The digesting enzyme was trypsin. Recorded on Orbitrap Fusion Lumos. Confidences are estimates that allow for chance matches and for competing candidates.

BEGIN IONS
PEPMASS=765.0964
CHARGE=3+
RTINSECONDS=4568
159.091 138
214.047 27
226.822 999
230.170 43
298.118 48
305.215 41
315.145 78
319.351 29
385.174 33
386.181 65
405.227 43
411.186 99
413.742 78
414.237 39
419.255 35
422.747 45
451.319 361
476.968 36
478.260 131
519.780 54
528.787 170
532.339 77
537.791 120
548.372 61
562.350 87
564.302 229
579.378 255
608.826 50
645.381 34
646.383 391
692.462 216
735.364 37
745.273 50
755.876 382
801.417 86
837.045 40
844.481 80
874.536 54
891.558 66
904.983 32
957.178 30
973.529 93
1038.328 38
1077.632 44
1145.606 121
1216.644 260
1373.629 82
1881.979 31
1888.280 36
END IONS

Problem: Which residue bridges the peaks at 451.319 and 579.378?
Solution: Between the peaks lies a gap of 128.059, matching glutamine (Q), for which the residue mass is 128.059.

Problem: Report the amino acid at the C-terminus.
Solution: K, lysine.

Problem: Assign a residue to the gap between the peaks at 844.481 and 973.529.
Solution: The gap equals 129.048 and corresponds to glutamine (Q) with deamidation, which has a residue mass of 129.043.

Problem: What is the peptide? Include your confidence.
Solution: (tmtpro)-NINPTQ(deam)TAAWQALQK(tmtpro) - 0.99

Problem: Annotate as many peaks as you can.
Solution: b3 646.383, y1 451.319, b9 1216.644, y2 579.378, y3 692.462, imm W 159.091, b8 1145.606, b6 973.529, y2-NH3 562.350, b5 844.481, int(WQ) 315.145, b2 532.339, y5 891.558, int(AWQ) 386.181, y5-NH3 874.536, y6 1077.632, tag ion 305.215, b1 419.255

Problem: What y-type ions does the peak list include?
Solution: y1, y2, y3, y5 and y6.

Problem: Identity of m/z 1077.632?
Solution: The signal at m/z 1077.632 corresponds to y6, namely the last 6 residues (WQALQK), charge 1+.